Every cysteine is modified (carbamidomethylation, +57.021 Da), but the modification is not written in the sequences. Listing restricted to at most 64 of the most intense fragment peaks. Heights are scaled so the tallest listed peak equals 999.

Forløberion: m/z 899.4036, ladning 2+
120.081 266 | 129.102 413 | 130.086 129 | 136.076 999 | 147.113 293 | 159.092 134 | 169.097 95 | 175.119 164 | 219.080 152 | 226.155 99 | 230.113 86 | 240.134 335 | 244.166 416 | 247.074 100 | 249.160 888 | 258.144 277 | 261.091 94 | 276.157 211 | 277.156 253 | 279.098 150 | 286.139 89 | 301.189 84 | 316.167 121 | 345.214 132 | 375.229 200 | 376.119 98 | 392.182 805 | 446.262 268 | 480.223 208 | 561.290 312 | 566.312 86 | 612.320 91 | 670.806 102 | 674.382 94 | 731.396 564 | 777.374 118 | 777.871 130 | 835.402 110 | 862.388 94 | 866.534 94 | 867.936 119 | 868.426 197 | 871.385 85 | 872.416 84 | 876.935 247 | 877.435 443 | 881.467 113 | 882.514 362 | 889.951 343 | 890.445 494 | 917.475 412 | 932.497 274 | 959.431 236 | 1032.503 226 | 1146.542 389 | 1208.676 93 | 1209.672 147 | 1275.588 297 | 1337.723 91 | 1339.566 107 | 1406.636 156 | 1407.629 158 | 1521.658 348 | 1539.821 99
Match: LYDMENDWGIDAVEK
Assignment confidence: very strong
Precursor mass error: -0.0 ppm
Intensity explained: 57%
From protein: Complement C4B (Chido/Rodgers blood group) (LOC127366977, A0A8C4ES51)
Position in protein: 901-915
Measured neutral mass: 1796.793 Da
Marked peaks:
147.113  y(1)
276.157  y(2)
375.229  y(3)
446.262  y(4)
561.290  y(5)
731.396  y(7)
917.475  y(8)
1032.503  y(9)
1146.542  y(10)
1275.588  y(11)
1406.636  y(12)
1521.658  y(13)
277.156  b(2)
392.182  b(3)
129.102  y(1)-H2O
130.086  y(1)-NH3
258.144  y(2)-H2O
249.160  a(2)
219.080  internal DM-CO
247.074  internal DM
261.091  internal ME
279.098  internal YD
286.139  internal GID
376.119  internal DME
136.076  imm. Y
159.092  imm. W
1407.629  y(12) isotope

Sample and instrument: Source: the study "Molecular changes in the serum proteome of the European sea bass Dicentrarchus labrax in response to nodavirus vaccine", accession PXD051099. Sample source (organism): Dicentrarchus labrax. Sample details: material: blood serum. For digestion, trypsin was used. The spectra were recorded on Orbitrap Exploris 480.